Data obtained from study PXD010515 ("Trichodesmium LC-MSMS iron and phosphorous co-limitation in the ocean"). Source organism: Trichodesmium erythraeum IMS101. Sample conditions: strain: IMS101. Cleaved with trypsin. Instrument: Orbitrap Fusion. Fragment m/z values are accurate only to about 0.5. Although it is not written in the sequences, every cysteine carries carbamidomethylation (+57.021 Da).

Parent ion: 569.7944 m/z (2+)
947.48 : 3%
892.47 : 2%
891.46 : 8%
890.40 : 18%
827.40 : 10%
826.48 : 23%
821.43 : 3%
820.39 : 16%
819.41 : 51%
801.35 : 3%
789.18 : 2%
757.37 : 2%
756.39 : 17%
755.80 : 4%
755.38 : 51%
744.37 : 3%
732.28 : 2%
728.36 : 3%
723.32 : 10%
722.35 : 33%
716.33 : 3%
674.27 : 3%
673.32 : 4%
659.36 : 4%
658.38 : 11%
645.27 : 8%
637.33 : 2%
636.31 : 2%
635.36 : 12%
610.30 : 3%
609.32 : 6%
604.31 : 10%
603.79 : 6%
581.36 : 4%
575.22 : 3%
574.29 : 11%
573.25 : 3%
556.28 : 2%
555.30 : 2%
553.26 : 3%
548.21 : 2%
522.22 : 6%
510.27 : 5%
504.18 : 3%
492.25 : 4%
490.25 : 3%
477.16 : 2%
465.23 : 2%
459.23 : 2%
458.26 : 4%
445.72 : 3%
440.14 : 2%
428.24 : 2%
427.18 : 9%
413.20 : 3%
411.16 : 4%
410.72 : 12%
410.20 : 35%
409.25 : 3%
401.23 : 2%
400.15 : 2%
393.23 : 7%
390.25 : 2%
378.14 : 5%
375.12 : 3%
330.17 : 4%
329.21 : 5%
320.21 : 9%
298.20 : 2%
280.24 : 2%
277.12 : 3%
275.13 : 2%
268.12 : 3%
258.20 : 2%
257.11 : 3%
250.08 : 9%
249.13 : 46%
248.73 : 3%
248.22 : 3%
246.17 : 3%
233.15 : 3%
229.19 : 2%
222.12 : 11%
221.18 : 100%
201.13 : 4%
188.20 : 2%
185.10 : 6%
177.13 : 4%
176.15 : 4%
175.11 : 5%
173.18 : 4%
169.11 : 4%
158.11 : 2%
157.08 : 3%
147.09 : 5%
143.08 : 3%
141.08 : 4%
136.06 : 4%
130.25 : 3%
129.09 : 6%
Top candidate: TFAPSLEM[Oxidation]VK, 99%
Mods: oxidation on M8; Error: +0.2 ppm; Bond coverage: 8 of 9; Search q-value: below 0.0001; Source protein: DegT/DnrJ/EryC1/StrS aminotransferase (Tery_4955, Q10V55); Protein positions: 111-120; Protein's organism: Trichodesmium erythraeum; Neutral mass: 1137.574 Da
Peak annotations:
| m/z | ion |
|---|---|
| 129.09 | y1-H2O |
| 147.09 | y1 |
| 221.18 | a2 |
| 229.19 | y2-NH3 |
| 246.17 | y2 |
| 249.13 | b2 |
| 320.21 | b3 |
| 393.23 | y3 |
| 410.20 | y7^2 |
| 522.22 | y4 |
| 635.36 | y5 |
| 636.31 | y5 isotope |
| 722.35 | y6 |
| 723.32 | y6 isotope |
| 728.36 | b7-H2O |
| 819.41 | y7 |
| 820.39 | y7 isotope |
| 890.40 | y8 |
| 891.46 | y8 isotope |